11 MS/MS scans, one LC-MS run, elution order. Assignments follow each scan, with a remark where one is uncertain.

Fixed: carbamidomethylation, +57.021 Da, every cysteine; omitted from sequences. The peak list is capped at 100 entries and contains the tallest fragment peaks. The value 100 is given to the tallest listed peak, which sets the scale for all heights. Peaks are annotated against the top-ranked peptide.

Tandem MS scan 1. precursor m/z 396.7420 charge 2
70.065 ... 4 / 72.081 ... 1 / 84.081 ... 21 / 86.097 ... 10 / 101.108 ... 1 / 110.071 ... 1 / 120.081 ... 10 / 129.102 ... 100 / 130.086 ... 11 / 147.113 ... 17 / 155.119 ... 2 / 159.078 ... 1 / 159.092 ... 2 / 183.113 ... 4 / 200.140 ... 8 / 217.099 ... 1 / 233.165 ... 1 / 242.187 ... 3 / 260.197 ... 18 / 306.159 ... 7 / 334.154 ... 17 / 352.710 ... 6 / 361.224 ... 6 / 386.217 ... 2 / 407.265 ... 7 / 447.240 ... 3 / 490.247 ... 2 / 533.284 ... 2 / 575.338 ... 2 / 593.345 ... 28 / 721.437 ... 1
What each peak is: 147.113: y1, 721.437: y6, 361.224: y6²⁺, 159.078: b2, 575.338: b5, 129.102: y1-H2O, 130.086: y1-NH3, 200.140: y2-H2O, 352.710: y6-NH3²⁺, 84.081: immonium K-NH3, 86.097: immonium L/I, 101.108: immonium K, 120.081: immonium F
Proposed sequence: ASFIRAK
Match confidence: 0.45
Neutral mass: 791.469 Da

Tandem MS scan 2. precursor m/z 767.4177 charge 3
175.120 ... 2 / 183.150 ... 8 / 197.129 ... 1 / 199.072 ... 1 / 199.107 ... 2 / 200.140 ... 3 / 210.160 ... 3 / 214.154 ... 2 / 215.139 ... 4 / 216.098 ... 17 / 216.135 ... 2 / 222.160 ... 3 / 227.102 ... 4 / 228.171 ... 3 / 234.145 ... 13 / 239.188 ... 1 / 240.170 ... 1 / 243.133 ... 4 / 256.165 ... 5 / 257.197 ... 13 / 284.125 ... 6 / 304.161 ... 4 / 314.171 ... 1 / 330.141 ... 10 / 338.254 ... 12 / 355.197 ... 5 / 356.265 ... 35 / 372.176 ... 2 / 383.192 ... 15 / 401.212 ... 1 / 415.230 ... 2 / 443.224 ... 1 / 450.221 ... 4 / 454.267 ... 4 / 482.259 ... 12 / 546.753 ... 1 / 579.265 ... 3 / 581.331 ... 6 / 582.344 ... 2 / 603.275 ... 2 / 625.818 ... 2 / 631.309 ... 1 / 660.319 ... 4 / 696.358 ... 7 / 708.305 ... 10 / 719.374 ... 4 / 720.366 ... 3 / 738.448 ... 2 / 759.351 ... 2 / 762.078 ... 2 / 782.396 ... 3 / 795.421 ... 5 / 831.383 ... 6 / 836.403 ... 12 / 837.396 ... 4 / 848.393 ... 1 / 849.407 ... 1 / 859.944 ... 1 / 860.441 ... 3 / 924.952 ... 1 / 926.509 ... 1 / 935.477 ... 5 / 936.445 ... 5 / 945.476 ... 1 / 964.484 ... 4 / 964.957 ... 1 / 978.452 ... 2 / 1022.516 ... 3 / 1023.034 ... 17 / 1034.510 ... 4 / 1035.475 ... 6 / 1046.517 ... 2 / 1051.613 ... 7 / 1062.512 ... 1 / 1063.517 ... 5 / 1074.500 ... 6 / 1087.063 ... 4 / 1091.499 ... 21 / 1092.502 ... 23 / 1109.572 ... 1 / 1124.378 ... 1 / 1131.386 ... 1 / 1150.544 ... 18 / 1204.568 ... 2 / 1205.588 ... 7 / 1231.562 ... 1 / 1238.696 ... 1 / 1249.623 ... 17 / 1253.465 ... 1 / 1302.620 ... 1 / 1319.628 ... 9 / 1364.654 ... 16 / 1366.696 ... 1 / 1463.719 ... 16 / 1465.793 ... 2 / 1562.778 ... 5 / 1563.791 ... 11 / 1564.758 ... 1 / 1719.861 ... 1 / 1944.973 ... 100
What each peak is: -
Proposed sequence: unassigned
Neutral mass: 2299.231 Da

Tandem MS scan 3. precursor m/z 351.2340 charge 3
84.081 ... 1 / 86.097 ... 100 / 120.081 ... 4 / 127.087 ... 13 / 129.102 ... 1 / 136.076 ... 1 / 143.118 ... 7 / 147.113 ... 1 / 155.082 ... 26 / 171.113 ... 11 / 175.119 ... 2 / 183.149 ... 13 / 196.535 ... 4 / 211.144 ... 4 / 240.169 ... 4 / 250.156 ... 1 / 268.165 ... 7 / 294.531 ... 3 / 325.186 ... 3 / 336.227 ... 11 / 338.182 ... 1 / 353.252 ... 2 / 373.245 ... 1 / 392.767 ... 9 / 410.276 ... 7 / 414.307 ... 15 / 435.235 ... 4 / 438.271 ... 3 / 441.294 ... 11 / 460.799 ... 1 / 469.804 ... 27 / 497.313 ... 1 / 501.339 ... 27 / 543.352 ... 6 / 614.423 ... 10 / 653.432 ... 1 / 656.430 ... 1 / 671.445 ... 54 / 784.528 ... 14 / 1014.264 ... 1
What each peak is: -
Proposed sequence: no peptide assigned
Neutral mass: 1050.680 Da

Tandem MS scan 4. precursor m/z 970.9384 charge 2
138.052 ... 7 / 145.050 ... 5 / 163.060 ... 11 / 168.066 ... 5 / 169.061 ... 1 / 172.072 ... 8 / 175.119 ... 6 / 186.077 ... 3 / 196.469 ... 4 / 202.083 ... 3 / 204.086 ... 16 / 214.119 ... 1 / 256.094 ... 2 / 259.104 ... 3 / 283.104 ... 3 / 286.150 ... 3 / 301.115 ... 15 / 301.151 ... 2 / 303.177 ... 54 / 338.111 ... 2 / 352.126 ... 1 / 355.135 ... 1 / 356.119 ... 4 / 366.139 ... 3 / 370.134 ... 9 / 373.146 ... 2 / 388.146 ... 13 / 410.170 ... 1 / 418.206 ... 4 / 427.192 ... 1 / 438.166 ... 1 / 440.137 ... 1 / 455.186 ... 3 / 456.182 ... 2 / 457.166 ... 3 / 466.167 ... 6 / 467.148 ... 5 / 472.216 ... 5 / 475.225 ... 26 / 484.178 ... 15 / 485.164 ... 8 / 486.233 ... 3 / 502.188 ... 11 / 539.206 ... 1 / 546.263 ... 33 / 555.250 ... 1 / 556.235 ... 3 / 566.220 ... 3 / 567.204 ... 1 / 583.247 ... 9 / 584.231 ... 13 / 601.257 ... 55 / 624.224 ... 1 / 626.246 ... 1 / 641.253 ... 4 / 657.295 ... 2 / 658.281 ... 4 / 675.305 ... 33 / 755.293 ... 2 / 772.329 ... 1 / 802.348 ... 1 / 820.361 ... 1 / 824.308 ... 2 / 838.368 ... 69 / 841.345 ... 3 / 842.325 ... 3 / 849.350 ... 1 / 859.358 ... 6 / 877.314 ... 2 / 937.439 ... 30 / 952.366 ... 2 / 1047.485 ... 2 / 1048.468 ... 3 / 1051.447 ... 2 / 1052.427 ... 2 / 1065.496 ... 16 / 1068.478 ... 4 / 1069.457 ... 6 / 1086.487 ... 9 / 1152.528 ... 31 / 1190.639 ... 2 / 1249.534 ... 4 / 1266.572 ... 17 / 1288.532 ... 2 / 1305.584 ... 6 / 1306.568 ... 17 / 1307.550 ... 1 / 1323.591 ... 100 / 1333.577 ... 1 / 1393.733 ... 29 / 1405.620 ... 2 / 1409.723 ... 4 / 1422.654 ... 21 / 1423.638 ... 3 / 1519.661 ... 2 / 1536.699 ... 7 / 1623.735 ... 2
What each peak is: -
Proposed sequence: unknown
Neutral mass: 1939.862 Da

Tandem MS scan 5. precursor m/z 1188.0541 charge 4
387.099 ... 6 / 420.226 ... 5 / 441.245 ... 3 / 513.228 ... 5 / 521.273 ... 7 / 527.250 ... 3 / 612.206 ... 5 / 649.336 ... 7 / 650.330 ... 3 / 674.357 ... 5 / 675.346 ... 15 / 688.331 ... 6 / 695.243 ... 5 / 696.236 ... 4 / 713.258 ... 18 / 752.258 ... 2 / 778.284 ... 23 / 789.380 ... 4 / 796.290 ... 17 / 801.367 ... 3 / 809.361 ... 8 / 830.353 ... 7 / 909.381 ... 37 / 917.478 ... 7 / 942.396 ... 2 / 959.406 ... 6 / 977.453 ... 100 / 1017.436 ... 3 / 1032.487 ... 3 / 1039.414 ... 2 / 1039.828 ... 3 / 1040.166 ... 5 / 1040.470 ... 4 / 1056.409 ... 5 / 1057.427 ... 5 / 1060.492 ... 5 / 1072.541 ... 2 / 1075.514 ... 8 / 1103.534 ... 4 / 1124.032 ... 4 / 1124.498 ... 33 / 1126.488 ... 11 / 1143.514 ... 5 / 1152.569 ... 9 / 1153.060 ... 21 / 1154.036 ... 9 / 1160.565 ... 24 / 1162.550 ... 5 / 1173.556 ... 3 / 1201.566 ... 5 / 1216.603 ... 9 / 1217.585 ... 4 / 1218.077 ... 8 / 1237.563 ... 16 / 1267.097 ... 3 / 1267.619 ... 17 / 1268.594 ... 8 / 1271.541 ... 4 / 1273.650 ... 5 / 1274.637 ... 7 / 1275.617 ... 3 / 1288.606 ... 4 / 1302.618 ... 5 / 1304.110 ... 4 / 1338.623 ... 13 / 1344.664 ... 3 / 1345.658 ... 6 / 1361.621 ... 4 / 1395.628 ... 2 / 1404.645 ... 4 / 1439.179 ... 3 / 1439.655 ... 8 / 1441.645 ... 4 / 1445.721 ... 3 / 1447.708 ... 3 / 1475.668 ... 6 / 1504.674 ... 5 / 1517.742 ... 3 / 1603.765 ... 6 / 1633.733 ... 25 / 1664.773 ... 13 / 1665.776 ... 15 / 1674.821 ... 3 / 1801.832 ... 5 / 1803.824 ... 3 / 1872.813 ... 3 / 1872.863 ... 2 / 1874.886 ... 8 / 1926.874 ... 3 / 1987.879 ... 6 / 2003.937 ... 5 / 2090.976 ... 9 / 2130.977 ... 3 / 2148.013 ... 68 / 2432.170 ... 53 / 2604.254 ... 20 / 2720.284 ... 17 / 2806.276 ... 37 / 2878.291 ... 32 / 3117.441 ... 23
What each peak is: -
Proposed sequence: unassigned
Neutral mass: 4748.187 Da

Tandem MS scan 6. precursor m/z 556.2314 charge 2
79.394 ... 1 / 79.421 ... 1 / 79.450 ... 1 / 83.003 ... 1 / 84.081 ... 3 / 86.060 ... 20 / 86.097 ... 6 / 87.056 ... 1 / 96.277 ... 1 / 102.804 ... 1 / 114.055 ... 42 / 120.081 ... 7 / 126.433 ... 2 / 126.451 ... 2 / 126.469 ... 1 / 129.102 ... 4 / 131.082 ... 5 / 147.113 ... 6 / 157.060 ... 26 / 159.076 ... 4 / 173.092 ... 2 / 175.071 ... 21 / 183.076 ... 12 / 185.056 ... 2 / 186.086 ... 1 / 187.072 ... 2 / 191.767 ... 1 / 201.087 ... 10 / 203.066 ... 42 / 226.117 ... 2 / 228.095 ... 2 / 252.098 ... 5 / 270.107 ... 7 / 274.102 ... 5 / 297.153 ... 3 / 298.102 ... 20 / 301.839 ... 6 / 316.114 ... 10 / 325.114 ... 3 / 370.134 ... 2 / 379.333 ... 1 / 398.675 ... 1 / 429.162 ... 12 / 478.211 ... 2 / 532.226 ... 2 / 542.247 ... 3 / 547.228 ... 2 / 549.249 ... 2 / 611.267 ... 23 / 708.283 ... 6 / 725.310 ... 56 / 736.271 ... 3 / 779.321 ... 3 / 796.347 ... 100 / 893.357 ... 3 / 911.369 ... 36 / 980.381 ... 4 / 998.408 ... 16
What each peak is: -
Proposed sequence: not identified
Neutral mass: 1110.448 Da

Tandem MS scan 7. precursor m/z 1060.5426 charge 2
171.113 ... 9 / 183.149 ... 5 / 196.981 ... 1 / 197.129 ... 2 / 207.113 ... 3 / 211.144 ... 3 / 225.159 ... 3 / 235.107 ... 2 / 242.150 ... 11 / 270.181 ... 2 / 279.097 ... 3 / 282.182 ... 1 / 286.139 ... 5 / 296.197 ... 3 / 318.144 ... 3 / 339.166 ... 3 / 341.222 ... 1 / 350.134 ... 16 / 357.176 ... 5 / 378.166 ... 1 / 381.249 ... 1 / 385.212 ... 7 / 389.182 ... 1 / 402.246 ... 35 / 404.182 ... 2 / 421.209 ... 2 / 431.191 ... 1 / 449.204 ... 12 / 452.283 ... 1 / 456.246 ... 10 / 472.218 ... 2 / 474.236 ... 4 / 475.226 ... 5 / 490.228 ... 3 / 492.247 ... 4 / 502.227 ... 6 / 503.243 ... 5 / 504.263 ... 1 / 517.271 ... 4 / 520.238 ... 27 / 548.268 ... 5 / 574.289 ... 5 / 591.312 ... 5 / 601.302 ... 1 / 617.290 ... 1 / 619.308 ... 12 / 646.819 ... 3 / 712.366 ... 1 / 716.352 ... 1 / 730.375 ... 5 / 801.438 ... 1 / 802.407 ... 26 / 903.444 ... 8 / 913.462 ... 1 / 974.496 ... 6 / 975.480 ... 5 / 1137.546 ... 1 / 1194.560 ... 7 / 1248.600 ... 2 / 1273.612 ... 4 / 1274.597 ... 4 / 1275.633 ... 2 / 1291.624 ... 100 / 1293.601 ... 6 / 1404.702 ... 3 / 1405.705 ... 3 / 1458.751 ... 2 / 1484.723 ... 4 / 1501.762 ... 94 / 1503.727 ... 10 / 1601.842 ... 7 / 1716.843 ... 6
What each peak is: -
Proposed sequence: unknown
Neutral mass: 2119.071 Da

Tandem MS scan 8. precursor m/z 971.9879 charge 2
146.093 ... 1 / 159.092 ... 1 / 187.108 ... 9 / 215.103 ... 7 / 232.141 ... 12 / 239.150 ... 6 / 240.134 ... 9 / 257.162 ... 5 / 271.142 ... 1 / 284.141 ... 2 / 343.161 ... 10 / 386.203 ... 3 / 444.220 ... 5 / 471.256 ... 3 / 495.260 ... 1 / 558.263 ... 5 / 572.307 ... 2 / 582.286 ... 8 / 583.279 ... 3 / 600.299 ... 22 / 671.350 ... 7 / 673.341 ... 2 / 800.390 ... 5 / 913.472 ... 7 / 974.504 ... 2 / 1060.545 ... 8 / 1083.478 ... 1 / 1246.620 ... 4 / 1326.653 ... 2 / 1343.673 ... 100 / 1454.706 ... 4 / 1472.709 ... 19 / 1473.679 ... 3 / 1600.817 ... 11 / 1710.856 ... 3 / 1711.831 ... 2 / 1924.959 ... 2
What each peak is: -
Proposed sequence: no reliable match
Neutral mass: 1941.961 Da

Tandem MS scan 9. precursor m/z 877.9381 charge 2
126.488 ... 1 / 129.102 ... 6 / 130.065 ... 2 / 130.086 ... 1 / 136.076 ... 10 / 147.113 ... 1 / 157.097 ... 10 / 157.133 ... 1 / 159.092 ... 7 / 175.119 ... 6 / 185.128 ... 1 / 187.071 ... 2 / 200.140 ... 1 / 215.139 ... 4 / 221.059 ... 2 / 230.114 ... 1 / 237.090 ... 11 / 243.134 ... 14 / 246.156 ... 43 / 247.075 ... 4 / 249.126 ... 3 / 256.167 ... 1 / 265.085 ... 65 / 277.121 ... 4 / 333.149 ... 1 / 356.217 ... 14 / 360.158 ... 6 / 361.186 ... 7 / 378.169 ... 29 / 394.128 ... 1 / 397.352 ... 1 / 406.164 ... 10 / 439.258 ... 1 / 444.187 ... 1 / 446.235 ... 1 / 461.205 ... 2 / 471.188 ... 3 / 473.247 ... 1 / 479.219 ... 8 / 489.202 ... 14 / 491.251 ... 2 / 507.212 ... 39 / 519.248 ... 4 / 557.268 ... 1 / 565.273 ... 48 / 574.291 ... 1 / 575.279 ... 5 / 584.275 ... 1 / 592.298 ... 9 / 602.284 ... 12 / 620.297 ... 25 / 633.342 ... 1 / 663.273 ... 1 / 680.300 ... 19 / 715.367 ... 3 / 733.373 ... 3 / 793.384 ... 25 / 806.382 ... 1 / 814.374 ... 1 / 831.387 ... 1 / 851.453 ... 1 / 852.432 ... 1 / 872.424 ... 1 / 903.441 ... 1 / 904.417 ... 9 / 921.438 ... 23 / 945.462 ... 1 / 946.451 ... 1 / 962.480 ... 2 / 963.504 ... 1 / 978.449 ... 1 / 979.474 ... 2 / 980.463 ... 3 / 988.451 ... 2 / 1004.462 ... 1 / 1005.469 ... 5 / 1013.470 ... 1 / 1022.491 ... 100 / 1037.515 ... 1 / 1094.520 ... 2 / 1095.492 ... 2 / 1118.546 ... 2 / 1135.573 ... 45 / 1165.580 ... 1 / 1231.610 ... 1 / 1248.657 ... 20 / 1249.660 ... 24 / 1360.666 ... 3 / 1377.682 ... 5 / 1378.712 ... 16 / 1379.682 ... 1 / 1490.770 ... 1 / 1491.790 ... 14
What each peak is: -
Proposed sequence: unknown
Neutral mass: 1753.862 Da

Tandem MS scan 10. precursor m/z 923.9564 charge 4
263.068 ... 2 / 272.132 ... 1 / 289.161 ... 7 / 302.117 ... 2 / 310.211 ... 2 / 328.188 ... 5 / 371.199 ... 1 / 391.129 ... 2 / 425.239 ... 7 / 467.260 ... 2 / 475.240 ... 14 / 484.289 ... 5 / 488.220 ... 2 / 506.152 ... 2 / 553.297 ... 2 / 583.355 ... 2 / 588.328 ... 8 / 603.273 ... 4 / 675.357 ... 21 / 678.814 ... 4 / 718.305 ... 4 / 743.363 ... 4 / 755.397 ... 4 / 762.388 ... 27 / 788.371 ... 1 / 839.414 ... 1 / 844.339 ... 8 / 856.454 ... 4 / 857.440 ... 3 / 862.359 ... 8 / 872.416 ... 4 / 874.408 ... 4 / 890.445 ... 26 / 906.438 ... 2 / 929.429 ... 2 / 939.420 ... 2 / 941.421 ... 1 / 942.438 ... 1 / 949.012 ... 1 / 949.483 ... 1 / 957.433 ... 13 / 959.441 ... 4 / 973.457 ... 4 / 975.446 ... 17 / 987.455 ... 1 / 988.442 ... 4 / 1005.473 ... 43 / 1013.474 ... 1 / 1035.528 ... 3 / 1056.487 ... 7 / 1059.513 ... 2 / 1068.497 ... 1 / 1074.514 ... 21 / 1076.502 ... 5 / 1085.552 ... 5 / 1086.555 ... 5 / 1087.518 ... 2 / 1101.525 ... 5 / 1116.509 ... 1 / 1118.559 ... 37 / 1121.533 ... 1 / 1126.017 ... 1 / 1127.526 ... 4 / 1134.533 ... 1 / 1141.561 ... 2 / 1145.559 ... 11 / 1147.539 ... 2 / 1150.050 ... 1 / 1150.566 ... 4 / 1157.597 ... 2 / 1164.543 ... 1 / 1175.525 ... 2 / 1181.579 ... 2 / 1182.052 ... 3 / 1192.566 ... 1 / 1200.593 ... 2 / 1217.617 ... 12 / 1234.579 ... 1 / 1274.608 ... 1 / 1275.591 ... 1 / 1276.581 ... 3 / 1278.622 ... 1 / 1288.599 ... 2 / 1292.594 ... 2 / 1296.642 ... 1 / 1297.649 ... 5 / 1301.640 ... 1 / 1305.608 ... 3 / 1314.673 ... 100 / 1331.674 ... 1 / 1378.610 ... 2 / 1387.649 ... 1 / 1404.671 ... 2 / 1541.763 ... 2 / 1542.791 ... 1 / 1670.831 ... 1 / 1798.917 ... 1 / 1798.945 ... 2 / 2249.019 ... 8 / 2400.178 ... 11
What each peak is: -
Proposed sequence: no reliable match
Neutral mass: 3691.796 Da
A peptide near this m/z would explain some peaks: VLDM[Oxidation]QDGSIVAM[Oxidation]TETGDVKQNLPVIDQSSLWNR (4+, m/z 923.70): 289.161: y2, 328.188: b3, 475.240: y3, 588.328: y4, 675.357: y5, 718.305: b6, 762.388: y6, 862.359: b8, 890.445: y7, 975.446: b9, 1005.473: y8, 1074.514: b10, 1118.559: y9, 1292.594: b12, 1314.673: y11

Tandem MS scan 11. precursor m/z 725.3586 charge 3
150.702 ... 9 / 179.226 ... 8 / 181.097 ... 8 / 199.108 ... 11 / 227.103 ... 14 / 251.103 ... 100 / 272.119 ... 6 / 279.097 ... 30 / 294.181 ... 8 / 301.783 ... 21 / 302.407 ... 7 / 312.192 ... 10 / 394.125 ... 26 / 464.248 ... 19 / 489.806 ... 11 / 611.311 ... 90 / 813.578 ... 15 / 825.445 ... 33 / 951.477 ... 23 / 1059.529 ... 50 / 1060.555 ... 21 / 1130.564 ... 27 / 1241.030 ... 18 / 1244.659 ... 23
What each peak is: 464.248: y4, 611.311: y5, 825.445: y7, 1059.529: y9, 1130.564: y10, 279.097: b2, 394.125: b3, 251.103: a2, 181.097: internal-PT-H2O, 199.108: internal-PT, 227.103: internal-PE, 294.181: internal-PTI-H2O, 312.192: internal-PTI
Proposed sequence: DYDPEPTILASFTLFTTSR
Match confidence: 0.90
Elemental formula: C99H148N22O33; Intensity explained: 73%; Bonds covered: 7 of 18; Neutral mass: 2173.054 Da

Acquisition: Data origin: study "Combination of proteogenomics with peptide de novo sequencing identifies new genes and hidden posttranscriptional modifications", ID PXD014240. Sample source (organism): Sordaria macrospora. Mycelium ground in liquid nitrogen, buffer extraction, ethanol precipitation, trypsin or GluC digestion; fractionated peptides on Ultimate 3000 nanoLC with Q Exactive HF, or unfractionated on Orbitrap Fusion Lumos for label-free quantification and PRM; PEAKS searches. Protein digestion was performed with trypsin.